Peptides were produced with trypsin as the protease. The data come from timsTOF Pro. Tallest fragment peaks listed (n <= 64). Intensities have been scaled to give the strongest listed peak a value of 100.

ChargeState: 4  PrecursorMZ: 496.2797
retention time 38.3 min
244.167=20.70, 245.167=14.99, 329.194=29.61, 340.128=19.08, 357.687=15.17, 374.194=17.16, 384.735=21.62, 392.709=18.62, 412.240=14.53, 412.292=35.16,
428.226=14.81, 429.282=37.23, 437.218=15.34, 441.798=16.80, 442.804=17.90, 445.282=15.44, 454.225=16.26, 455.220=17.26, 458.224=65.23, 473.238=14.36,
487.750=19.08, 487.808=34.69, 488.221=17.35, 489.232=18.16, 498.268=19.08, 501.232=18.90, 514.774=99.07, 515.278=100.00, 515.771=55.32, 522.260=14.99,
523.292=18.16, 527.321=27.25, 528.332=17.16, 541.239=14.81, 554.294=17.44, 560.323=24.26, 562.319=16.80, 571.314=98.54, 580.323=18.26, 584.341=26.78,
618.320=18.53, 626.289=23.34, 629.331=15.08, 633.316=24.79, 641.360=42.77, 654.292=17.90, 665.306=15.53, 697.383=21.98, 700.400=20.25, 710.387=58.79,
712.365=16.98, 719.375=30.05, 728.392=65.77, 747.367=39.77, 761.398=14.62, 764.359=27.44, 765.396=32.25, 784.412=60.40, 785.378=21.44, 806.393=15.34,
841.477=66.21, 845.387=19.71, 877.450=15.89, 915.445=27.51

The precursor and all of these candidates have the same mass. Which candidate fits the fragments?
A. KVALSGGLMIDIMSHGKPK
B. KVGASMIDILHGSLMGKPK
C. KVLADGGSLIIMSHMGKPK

C, that is, KVLADGGSLIIMSHMGKPK. The matched b and y ions number 6 for A, 4 for B and 17 for C.

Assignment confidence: 0.99
Fragment annotation:
- y9++ 13C, 515.278
- y9++, 514.774
- y10++, 571.314
- b9, 841.477
- b8, 728.392
- y8++, 458.224
- y7, 784.412
- b8-H2O, 710.387
- b7, 641.360
- y4, 429.282
- b4, 412.292
- y8, 915.445
- b5, 527.321
- b6, 584.341
- y5, 560.323
- y6, 697.383
- y2, 244.167
- a8, 700.400
- y7++, 392.709
- b17+++, 580.323
- internal-HMGK, 454.225
- b9-H2O++, 412.240